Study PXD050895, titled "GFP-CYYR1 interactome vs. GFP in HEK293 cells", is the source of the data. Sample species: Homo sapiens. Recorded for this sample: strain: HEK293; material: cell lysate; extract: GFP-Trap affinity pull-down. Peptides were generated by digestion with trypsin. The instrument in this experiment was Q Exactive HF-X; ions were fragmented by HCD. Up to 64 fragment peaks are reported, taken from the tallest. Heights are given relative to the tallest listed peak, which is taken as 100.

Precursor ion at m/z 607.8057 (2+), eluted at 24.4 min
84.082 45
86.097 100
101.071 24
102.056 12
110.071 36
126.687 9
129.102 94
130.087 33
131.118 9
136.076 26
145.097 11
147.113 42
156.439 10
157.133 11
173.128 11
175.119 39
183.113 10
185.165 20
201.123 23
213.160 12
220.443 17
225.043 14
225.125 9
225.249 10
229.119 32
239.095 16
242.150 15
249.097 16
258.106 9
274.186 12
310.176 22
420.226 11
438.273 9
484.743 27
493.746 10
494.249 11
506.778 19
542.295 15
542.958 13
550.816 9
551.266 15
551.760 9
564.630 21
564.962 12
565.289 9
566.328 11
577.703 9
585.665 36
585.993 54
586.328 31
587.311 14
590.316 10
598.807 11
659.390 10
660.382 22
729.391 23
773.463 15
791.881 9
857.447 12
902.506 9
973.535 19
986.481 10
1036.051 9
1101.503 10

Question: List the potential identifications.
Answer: LDEQYQKYK
Match confidence: 99%
Other candidates: none

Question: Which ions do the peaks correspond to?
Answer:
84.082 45 immonium K-NH3
86.097 100 immonium L/I
101.071 24 immonium Q
102.056 12 immonium E
110.071 36 ?
126.687 9 ?
129.102 94 y1-H2O
130.087 33 y1-NH3
131.118 9 ?
136.076 26 immonium Y
145.097 11 ?
147.113 42 y1
156.439 10 ?
157.133 11 ?
173.128 11 ?
175.119 39 ?
183.113 10 ?
185.165 20 ?
201.123 23 a2
213.160 12 ?
220.443 17 ?
225.043 14 ?
225.125 9 ?
225.249 10 ?
229.119 32 b2
239.095 16 ?
242.150 15 ?
249.097 16 ?
258.106 9 ?
274.186 12 ?
310.176 22 y2
420.226 11 int YQK
438.273 9 y3
484.743 27 y7-H2O++
493.746 10 y7++
494.249 11 y7++ iso1
506.778 19 ?
542.295 15 ?
542.958 13 ?
550.816 9 ?
551.266 15 y8++
551.760 9 ?
564.630 21 ?
564.962 12 ?
565.289 9 ?
566.328 11 y4
577.703 9 ?
585.665 36 ?
585.993 54 ?
586.328 31 ?
587.311 14 ?
590.316 10 ?
598.807 11 p-H2O++
659.390 10 ?
660.382 22 ?
729.391 23 y5
773.463 15 ?
791.881 9 ?
857.447 12 y6
902.506 9 ?
973.535 19 ?
986.481 10 y7
1036.051 9 ?
1101.503 10 y8

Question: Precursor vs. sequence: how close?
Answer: Using the theoretical m/z of 607.8062, one obtains an error of -0.9 ppm.

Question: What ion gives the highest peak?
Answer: The peak at m/z 86.097 is immonium L/I: the immonium ion of leucine or isoleucine.